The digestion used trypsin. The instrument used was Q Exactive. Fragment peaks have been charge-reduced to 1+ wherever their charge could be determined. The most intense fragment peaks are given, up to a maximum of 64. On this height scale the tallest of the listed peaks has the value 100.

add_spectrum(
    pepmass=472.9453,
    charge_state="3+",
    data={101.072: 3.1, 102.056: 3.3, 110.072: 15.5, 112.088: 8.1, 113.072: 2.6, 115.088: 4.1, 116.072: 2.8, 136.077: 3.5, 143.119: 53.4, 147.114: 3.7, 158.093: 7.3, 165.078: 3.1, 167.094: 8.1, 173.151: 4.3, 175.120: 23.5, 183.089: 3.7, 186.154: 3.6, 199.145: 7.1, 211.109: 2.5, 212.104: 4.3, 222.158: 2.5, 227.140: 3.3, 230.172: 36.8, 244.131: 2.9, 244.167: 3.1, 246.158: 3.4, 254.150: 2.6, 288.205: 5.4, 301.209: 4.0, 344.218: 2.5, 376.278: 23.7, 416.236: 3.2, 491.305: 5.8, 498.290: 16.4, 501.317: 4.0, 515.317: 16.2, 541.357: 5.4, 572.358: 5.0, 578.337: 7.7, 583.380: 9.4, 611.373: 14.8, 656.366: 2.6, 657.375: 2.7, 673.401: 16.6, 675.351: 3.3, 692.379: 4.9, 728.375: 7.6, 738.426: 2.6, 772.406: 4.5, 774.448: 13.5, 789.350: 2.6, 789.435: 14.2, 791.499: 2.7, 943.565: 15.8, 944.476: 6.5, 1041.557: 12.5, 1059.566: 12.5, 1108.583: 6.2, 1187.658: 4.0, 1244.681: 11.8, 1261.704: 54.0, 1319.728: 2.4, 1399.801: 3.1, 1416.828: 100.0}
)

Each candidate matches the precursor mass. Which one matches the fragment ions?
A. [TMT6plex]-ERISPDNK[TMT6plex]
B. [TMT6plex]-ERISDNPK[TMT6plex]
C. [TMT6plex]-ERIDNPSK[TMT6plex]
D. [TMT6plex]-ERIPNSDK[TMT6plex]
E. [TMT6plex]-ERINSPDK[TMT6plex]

Answer: D ([TMT6plex]-ERIPNSDK[TMT6plex]). Counting the matched b and y ions gives 4 for A, 4 for B, 4 for C, 8 for D and 6 for E.

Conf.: 99%
Ions assigned: p (1416.828), whole tag (230.172), y1 (376.278), b2-17 (498.290), b2 (515.317), b3-17 (611.373), y5 (789.435), b7 (1041.557), imm(R-17) (112.088), y3 (578.337), y2 (491.305), y4 (692.379), y5-17 (772.406), y2(2+) (246.158), y4-17 (675.351), imm(E) (102.056)